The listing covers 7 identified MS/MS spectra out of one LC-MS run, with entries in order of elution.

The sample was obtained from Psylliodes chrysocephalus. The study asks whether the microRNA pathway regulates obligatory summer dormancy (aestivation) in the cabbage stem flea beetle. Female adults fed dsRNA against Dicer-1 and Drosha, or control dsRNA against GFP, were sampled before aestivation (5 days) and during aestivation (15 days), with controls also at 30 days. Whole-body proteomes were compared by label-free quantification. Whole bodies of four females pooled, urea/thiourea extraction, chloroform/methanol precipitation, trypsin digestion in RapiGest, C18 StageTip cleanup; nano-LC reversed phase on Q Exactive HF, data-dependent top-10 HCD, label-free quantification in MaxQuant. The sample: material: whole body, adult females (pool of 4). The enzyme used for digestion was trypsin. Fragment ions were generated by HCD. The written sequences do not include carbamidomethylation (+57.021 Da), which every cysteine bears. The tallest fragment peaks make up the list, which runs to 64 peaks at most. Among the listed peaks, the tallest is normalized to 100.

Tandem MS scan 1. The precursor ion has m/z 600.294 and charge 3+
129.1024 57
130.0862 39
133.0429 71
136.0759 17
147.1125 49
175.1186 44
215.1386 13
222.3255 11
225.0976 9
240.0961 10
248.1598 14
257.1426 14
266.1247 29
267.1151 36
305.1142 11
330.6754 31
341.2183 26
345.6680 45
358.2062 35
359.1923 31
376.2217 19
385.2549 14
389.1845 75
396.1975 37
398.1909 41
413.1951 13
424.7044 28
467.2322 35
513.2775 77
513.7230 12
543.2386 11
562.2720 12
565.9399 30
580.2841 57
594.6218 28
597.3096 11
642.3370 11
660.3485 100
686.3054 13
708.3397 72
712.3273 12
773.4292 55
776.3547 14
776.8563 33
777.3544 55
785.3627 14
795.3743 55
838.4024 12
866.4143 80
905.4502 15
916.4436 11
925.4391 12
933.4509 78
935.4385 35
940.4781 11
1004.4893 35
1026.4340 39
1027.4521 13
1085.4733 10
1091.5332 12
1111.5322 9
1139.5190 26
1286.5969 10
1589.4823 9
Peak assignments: y1+ (147.1125); y2+ (248.1598); y3+ (376.2217); y4+ (513.2775); y4++ (257.1426); y5+ (660.3485); y5++ (330.6754); y6+ (773.4292); y7+ (933.4509); y7++ (467.2322); y8+ (1004.4893); y9+ (1091.5332); b2+ (240.0961); b3+ (396.1975); b5+ (580.2841); b6+ (708.3397); b7+ (795.3743); b7++ (398.1909); b8+ (866.4143); b9+ (1026.4340); b9++ (513.7230); b10+ (1139.5190); b11+ (1286.5969); b12++ (712.3273); b13++ (776.3547); y1-H2O+ (129.1024); y1-NH3+ (130.0862); y3-H2O+ (358.2062); y3-NH3+ (359.1923); y5-H2O+ (642.3370); y7-NH3+ (916.4436); b5-H2O+ (562.2720); b6-H2O++ (345.6680); b7-H2O+ (777.3544); b7-H2O++ (389.1845); b8-H2O++ (424.7044); a10+ (1111.5322); prec-NH3+++ (594.6218); internal HQ (266.1247); internal FHQ (413.1951); imm. C(cam) (133.0429)
Candidate: [-17.0265]-QQRPSQSACLFHQTK [firm, 99%]
Chemical formula: C76H119N25O24S
Intensity explained: 79%
Bond coverage: 12 of 14

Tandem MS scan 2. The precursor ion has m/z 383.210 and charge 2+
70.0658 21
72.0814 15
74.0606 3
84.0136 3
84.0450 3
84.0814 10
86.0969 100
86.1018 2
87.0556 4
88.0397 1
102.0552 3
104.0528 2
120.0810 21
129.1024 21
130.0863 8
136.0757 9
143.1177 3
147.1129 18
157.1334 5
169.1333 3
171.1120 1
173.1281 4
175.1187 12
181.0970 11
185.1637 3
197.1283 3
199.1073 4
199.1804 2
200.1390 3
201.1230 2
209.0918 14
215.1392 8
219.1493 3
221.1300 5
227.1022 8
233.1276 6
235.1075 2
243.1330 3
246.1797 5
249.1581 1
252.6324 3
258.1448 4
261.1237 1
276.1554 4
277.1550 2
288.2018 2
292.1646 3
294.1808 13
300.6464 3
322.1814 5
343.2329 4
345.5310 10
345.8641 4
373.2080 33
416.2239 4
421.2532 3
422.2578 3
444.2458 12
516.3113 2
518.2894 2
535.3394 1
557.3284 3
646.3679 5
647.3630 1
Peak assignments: y1+ (147.1129); y2+ (276.1554); y3+ (373.2080); y4+ (444.2458); y5+ (557.3284); b2+ (209.0918); y1-H2O+ (129.1024); y1-NH3+ (130.0863); y2-H2O+ (258.1448); a1+ (84.0450); a2+ (181.0970); a3+ (294.1808); internal PE-CO (199.1073); internal PE (227.1022); imm. P (70.0658); imm. K-NH3 (84.0814); imm. L/I (86.0969); imm. E (102.0552)
Candidate: [-17.0265]-QPLAPEK [firm, 99%]
Chemical formula: C35H56N8O11
Intensity explained: 60%
Bond coverage: 5 of 6

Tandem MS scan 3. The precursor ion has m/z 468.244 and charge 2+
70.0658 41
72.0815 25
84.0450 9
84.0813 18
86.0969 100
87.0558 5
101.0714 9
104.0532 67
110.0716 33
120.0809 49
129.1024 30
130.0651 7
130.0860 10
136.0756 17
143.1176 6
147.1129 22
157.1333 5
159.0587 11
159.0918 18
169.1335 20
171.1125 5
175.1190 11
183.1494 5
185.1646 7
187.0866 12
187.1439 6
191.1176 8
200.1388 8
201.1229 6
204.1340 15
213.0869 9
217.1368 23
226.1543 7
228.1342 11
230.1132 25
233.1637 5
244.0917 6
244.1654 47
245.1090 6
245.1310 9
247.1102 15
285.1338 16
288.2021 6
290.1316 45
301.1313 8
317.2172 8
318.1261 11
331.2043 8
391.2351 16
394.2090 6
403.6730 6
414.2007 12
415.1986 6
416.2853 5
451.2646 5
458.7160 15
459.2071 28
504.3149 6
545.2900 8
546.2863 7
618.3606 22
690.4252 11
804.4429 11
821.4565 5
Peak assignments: y1+ (147.1129); y2+ (244.1654); y3+ (391.2351); y4+ (504.3149); y5+ (618.3606); y6+ (804.4429); b2+ (318.1261); y1-H2O+ (129.1024); y1-NH3+ (130.0860); y2-H2O+ (226.1543); y6-NH3++ (394.2090); a2+ (290.1316); internal NI-CO (200.1388); internal NI (228.1342); internal WN (301.1313); imm. P (70.0658); imm. K-NH3 (84.0813); imm. L/I (86.0969); imm. N (87.0558); imm. M (104.0532); imm. F (120.0809); imm. W (159.0918)
Candidate: MWNIFPK [firm, 99%]
Chemical formula: C46H66N10O9S
Intensity explained: 55%
Bond coverage: 6 of 6

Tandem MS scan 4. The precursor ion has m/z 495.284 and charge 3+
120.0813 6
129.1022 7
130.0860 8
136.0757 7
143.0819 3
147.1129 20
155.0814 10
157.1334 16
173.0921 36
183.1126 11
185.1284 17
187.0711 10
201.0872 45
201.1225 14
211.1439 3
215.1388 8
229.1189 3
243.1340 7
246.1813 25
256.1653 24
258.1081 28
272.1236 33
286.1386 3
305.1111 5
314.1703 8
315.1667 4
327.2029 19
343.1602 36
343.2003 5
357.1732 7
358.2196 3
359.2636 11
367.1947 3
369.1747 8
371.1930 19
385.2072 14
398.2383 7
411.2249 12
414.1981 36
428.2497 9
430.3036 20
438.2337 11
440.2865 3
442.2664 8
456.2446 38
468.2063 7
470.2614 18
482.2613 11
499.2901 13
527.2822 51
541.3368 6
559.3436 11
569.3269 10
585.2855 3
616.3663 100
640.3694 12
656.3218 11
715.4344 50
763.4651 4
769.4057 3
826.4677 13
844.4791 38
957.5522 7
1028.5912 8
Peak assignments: y1+ (147.1129); y2+ (246.1813); y3+ (359.2636); y4+ (430.3036); y5+ (559.3436); y6+ (616.3663); y7+ (715.4344); y7++ (358.2196); y8+ (844.4791); y9+ (957.5522); y10+ (1028.5912); b2+ (201.0872); b3+ (272.1236); b4+ (343.1602); b5+ (456.2446); b6+ (527.2822); b7+ (640.3694); b8+ (769.4057); y1-H2O+ (129.1022); y1-NH3+ (130.0860); y5-H2O+ (541.3368); y8-H2O+ (826.4677); b5-H2O+ (438.2337); a2+ (173.0921); a4+ (315.1667); a5+ (428.2497); a6+ (499.2901); internal AA (143.0819); internal AI-CO (157.1334); internal AI (185.1284); internal GE (187.0711); internal EV-CO (201.1225); internal IE-CO (215.1388); internal EV (229.1189); internal IE (243.1340); internal AAI (256.1653); internal GEA (258.1081); internal EVG (286.1386); internal AIE (314.1703); internal AAIA (327.2029); internal GEAL (371.1930); internal EAAI (385.2072)
Candidate: AEAAIAIEVGEALVK [firm, 99%]
Chemical formula: C66H114N16O22
Intensity explained: 81%
Bond coverage: 13 of 14

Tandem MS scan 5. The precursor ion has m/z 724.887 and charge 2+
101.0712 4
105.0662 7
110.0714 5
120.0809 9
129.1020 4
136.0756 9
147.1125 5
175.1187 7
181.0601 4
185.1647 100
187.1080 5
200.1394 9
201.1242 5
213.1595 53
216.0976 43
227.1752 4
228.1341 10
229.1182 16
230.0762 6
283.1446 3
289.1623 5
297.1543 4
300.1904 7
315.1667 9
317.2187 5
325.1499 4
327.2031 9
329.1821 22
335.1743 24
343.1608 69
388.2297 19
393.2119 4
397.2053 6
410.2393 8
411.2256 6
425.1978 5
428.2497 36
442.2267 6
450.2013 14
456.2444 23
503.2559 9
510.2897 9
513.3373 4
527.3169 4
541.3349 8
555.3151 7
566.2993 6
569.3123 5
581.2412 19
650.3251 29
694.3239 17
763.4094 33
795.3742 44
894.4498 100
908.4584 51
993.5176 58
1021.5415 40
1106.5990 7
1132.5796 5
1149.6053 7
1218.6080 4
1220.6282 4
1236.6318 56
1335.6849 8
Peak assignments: y1+ (175.1187); y2+ (289.1623); y3+ (388.2297); y4+ (503.2559); y5+ (650.3251); y6+ (763.4094); y7+ (894.4498); y8+ (993.5176); y9+ (1106.5990); b2+ (229.1182); b3+ (343.1608); b4+ (456.2444); b5+ (555.3151); b3-H2O+ (325.1499); a2+ (201.1242); a3+ (315.1667); a5+ (527.3169); internal NLV (327.2031); internal DNLV (442.2267); imm. F (120.0809)
Candidate: LDNLVMIFDVNR [good, 90%]
Chemical formula: C64H105N17O19S
Intensity explained: 38%
Bond coverage: 10 of 11
Another precursor seems to contribute: IVSQLLTLMDGMK, 2+, precursor 724.90. Ions: y1+ (147.1125); b2+ (213.1595); b3+ (300.1904); y3+ (335.1743); b4+ (428.2497); y4+ (450.2013); b5+ (541.3349); y5+ (581.2412); y6+ (694.3239); y7+ (795.3742); y8+ (908.4584); y9+ (1021.5415); y10+ (1149.6053); y11+ (1236.6318)

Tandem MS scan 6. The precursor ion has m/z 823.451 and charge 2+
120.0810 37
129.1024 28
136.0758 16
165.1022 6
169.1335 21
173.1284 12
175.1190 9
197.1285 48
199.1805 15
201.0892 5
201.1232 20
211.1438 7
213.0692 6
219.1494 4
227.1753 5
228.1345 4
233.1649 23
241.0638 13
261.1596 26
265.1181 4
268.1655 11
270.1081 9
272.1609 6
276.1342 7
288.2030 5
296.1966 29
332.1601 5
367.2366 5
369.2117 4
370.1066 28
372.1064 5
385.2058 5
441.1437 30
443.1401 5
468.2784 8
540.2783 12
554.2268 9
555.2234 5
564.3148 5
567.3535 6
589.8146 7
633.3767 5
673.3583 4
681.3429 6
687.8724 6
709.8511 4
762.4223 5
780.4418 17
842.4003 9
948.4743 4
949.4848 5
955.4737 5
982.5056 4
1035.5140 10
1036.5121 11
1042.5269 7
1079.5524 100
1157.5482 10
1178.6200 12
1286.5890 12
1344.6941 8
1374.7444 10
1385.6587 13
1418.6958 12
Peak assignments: y1+ (175.1190); y2+ (288.2030); y5+ (633.3767); y6+ (780.4418); y8+ (982.5056); y9+ (1079.5524); y9++ (540.2783); y10+ (1178.6200); y10++ (589.8146); y12+ (1374.7444); y12++ (687.8724); b2+ (201.1232); b3+ (272.1609); b4+ (369.2117); b5+ (468.2784); b6+ (567.3535); y6-H2O+ (762.4223); a2+ (173.1284); internal APV (268.1655); internal PVV (296.1966); internal APVV (367.2366); imm. F (120.0810)
Candidate: SLAPVVPSDFPFTIR [firm, 99%]
Chemical formula: C78H120N18O21
Intensity explained: 42%
Bond coverage: 10 of 14

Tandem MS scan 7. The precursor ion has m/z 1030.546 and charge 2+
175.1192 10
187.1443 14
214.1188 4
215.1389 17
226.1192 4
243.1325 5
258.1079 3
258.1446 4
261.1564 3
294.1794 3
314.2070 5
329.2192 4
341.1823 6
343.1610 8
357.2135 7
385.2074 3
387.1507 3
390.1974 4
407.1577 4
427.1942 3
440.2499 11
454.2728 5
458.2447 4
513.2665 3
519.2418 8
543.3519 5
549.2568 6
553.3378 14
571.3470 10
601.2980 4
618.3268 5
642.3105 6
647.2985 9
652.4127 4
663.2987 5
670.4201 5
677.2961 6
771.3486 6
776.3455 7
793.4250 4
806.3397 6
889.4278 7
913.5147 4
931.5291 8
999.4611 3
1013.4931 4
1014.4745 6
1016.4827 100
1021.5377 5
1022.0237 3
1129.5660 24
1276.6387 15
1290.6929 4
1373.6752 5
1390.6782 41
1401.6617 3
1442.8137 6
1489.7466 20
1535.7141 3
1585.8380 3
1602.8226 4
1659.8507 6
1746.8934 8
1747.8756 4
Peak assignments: y1+ (175.1192); y5+ (677.2961); y6+ (806.3397); y8+ (1016.4827); y9+ (1129.5660); y10+ (1276.6387); y11+ (1390.6782); y12+ (1489.7466); y13+ (1602.8226); y14+ (1659.8507); y15+ (1746.8934); b2+ (215.1389); b3+ (314.2070); b6+ (571.3470); b7+ (670.4201); b9+ (931.5291); y8-NH3+ (999.4611); b5-H2O+ (440.2499); b6-H2O+ (553.3378); b9-H2O+ (913.5147); a2+ (187.1443); a6+ (543.3519); prec-H2O++ (1021.5377); prec-NH3++ (1022.0237); internal VN (214.1188); internal IE (243.1325); internal EQ (258.1079); internal SGL (258.1446); internal IVSG (357.2135)
Candidate: TIVSGLVNFIPIEQMQDR [firm, 99%]
Chemical formula: C91H150N24O28S
Intensity explained: 69%
Bond coverage: 12 of 17